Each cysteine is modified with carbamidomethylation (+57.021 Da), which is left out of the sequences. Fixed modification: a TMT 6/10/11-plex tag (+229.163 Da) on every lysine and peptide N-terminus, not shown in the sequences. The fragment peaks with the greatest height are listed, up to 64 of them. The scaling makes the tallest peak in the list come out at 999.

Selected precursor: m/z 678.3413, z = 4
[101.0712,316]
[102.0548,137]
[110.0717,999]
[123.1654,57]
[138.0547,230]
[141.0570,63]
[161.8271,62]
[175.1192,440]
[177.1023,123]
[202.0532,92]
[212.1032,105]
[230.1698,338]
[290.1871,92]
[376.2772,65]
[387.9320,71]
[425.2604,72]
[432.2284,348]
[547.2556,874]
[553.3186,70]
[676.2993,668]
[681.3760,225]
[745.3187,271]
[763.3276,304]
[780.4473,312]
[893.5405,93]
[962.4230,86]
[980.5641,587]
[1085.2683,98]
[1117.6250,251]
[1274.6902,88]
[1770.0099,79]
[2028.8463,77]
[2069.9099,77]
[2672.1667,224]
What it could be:
* SDDESQAM[+15.9949]QTVGVHSIVQQLHR (0.99)
Formula: C109[13C]4H185N34[15N]O40S; Calculated mass: 2709.3343 Da; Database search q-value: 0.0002; Observed mass: 2709.336 Da; Specificity: one end was not made by the enzyme; Order not fixed by the main ion series: S1-D2, Q6-A7, M8-V13, L20-H21
Peaks accounted for: 101.0712 = imm Q; 102.0548 = imm E; 110.0717 = imm H; 175.1192 = y1; 230.1698 = whole tag; 425.2604 = y3; 432.2284 = b2; 547.2556 = b3; 553.3186 = y4; 676.2993 = b4; 681.3760 = y5; 745.3187 = b5-H2O; 763.3276 = b5; 780.4473 = y6; 893.5405 = y7; 962.4230 = b7; 980.5641 = y8; 1117.6250 = y9

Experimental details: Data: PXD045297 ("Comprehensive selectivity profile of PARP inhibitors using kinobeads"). The biological material was derived from Homo sapiens. Enzymatic digestion was performed using trypsin.